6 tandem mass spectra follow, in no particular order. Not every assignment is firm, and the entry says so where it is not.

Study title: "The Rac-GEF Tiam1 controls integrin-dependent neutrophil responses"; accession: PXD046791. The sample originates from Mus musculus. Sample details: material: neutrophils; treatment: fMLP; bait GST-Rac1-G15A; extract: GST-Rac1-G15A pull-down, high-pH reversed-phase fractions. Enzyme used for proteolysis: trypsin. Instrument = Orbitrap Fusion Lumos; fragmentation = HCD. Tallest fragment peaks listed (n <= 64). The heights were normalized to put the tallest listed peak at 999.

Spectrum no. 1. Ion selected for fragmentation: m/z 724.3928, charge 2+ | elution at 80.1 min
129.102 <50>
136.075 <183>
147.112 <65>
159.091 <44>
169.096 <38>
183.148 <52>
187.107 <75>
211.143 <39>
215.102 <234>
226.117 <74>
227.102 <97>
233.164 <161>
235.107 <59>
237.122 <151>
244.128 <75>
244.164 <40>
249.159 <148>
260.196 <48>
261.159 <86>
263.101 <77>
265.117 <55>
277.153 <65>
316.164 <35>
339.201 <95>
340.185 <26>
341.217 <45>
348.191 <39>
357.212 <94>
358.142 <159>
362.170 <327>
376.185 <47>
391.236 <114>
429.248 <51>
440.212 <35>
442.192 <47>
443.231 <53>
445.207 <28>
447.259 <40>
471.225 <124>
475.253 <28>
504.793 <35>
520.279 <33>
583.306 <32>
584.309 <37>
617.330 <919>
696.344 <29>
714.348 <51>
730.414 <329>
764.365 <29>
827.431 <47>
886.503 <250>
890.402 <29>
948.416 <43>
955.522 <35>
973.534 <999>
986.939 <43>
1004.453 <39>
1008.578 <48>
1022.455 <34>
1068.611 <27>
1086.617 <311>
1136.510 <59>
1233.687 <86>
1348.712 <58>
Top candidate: VDFLSK[Formyl]LPEMLK
ID confidence: 0.90
Mass error: -5.7 ppm
Residues whose order the peaks leave open: none
What each peak is:
- 147.112: y1
- 260.196: y2
- 391.236: y3
- 520.279: y4
- 617.330: y5
- 730.414: y6
- 886.503: y7
- 973.534: y8
- 1086.617: y9
- 1233.687: y10
- 1348.712: y11
- 215.102: b2
- 362.170: b3
- 475.253: b4
- 129.102: y1-18
- 955.522: y8-18
- 1068.611: y9-18
- 187.107: a2
- 447.259: a4
- 183.148: LP-28 internal
- 211.143: LP internal
- 226.117: SK[Formyl]-18 internal
- 227.102: PE internal
- 233.164: FL-28 internal
- 235.107: DF-28 internal
- 244.128: SK[Formyl] internal
- 261.159: FL internal
- 263.101: DF internal
- 339.201: LSK[Formyl]-18 internal
- 340.185: LPE internal
- 348.191: FLS internal
- 357.212: LSK[Formyl] internal
- 358.142: PEM internal
- 376.185: DFL internal
- 471.225: LPEM internal

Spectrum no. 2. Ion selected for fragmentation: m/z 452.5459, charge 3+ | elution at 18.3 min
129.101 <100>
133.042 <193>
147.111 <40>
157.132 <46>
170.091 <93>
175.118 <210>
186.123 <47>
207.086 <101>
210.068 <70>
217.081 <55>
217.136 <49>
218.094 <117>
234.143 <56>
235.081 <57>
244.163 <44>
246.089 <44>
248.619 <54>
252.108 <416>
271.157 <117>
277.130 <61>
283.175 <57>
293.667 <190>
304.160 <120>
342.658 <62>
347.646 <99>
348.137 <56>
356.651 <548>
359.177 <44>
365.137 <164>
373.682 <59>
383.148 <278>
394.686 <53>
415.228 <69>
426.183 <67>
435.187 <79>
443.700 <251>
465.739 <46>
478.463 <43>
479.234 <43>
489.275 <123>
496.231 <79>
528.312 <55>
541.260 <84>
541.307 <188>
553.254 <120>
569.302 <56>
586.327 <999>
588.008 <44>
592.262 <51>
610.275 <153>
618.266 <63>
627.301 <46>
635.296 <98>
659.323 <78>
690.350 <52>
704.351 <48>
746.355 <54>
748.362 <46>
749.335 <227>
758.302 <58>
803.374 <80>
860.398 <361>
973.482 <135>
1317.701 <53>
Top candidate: HNMLGGC[Carbamidomethyl]PK[Carbamidomethyl]ER
ID confidence: 0.75
What each peak is:
- 175.118: y1
- 304.160: y2
- 489.275: y3
- 586.327: y4
- 293.667: y4(2+)
- 746.355: y5
- 373.682: y5(2+)
- 803.374: y6
- 860.398: y7
- 973.482: y8
- 252.108: b2
- 383.148: b3
- 496.231: b4
- 248.619: b4(2+)
- 553.254: b5
- 277.130: b5(2+)
- 610.275: b6
- 569.302: y4-17
- 235.081: b2-17
- 365.137: b3-18
- 592.262: b6-18
- 218.094: NM-28 internal
- 246.089: NM internal
- 283.175: PK[Carbamidomethyl] internal
- 133.042: immonium C(cam)

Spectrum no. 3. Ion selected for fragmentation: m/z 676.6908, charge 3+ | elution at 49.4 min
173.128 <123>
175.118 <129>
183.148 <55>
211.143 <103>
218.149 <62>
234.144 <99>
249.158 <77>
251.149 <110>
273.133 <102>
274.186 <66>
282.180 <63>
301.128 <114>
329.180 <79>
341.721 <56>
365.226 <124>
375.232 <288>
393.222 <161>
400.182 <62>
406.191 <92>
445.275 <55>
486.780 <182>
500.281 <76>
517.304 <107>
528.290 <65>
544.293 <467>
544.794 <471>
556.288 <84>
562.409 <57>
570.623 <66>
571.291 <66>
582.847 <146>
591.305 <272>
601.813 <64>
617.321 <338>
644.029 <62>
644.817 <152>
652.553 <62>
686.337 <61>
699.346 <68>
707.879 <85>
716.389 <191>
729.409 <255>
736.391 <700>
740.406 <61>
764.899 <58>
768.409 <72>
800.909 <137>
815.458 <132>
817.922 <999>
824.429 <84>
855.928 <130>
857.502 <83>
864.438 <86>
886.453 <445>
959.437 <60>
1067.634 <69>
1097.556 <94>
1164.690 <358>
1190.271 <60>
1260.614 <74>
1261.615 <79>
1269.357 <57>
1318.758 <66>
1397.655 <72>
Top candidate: AAIHYGVIDDRGGLVDVTR as its M+1 isotope
ID confidence: 0.99
Residues whose order the peaks leave open: A1-I3, V7-D9, R11-D16, V17-T18
What each peak is:
- 175.118: y1
- 375.232: y3
- 486.780: y9(2+)
- 544.293: y10(2+)
- 707.879: y13(2+)
- 736.391: y14(2+)
- 817.922: y15(2+)
- 886.453: y16(2+)
- 591.305: y16(3+)
- 393.222: b4
- 556.288: b5
- 365.226: a4
- 528.290: a5
- 544.794: y10(2+)+i

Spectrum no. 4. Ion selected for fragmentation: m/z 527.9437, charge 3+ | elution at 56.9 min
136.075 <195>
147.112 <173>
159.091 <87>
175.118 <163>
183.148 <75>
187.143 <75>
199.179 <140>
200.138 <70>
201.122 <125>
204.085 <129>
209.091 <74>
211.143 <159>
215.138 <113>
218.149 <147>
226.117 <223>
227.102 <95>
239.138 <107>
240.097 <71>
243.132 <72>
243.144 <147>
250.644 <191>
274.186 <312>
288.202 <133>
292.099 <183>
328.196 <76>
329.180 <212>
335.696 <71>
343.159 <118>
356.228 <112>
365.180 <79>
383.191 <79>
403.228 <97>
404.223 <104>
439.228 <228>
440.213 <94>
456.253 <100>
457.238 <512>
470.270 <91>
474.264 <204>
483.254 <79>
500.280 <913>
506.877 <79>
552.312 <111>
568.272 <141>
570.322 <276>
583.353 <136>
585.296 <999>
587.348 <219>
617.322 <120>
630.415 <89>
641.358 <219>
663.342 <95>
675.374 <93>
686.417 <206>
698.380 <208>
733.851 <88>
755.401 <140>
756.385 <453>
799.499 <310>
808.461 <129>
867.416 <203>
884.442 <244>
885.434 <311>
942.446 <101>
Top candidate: NKLNDLED[Dehydrated]ALQQAK
ID confidence: 0.75
What each peak is:
- 147.112: y1
- 218.149: y2
- 474.264: y4
- 587.348: y5
- 755.401: y7
- 884.442: y8
- 243.144: b2
- 356.228: b3
- 470.270: b4
- 585.296: b5
- 698.380: b6
- 200.138: y2-18
- 201.122: y2-17
- 328.196: y3-18
- 329.180: y3-17
- 456.253: y4-18
- 457.238: y4-17
- 570.322: y5-17
- 641.358: y6-17
- 867.416: y8-17
- 226.117: b2-17
- 568.272: b5-17
- 215.138: LE-28 internal
- 243.132: LE internal
- 343.159: LND internal

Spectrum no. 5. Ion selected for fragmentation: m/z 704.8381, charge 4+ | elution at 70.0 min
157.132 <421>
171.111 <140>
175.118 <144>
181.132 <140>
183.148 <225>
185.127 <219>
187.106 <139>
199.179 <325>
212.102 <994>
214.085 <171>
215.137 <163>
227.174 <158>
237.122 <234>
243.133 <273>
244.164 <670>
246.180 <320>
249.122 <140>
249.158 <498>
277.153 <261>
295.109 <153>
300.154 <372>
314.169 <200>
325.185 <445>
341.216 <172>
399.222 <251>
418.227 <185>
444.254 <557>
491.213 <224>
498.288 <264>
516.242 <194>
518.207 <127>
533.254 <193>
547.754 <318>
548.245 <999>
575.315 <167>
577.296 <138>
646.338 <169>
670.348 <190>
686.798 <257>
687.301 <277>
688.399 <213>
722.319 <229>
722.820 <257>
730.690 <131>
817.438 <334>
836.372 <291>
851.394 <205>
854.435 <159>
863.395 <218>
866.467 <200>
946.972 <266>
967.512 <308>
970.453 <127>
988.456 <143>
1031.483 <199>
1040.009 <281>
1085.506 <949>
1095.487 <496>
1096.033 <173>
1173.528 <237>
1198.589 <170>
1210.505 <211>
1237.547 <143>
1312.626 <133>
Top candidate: ALMFM[Oxidation]QWGQFLDHDITLT[Dehydrated]PEPATR
ID confidence: 0.20
Could also be: ALM[Oxidation]FMQWGQFLDHDITLT[Dehydrated]PEPATR (0.15)
Same sequence; the site is what is uncertain.
What each peak is, taking the likeliest candidate:
- 175.118: y1
- 444.254: y4
- 670.348: y6
- 866.467: y8
- 967.512: y9
- 854.435: y15(2+)
- 946.972: y17(2+)
- 1040.009: y18(2+)
- 185.127: b2
- 157.132: a2

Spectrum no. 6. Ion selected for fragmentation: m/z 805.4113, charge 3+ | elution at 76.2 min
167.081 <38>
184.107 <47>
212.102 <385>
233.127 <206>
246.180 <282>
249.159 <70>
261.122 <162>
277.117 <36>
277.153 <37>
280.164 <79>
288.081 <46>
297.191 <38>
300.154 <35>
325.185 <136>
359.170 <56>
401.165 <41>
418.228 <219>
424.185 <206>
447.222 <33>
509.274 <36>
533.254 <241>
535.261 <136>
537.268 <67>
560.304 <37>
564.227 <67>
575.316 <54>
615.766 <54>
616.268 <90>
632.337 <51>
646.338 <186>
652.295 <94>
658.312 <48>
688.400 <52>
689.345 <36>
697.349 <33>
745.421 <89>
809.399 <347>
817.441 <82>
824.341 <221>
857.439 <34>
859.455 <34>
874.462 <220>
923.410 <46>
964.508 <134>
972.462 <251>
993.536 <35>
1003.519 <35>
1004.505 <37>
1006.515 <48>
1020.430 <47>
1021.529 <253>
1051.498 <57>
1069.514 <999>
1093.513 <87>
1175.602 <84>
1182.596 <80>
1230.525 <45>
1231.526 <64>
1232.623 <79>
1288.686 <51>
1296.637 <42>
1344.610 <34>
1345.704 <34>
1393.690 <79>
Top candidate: K[Carbamidomethyl]FELGLEFPNLPYYIDGDVK
ID confidence: 0.45
Could also be: [Carbamidomethyl]-KFELGLEFPNLPYYIDGDVK (0.25); KFE[Carbamidomethyl]LGLEFPNLPYYIDGDVK (0.05)
Same sequence; the site is what is uncertain.
What each peak is, taking the likeliest candidate:
- 246.180: y2
- 418.228: y4
- 533.254: y5
- 646.338: y6
- 809.399: y7
- 972.462: y8
- 1069.514: y9
- 535.261: y9(2+)
- 1182.596: y10
- 1296.637: y11
- 1393.690: y12
- 697.349: y12(2+)
- 575.316: b4
- 632.337: b5
- 745.421: b6
- 874.462: b7
- 1021.529: b8
- 1232.623: b10
- 1345.704: b11
- 1051.498: y9-18
- 857.439: b7-17
- 1003.519: b8-18
- 1004.505: b8-17
- 993.536: a8
- 184.107: PN-28 internal
- 212.102: PN internal
- 233.127: PY-28 internal
- 249.159: YI-28 internal
- 261.122: PY internal
- 277.117: FE internal
- 277.153: YI internal
- 288.081: DGD internal
- 300.154: ELG internal
- 325.185: PNL internal
- 359.170: FPN internal
- 401.165: IDGD internal
- 424.185: PYY internal
- 447.222: FELG internal
- 537.268: LPYY internal
- 652.295: PYYID internal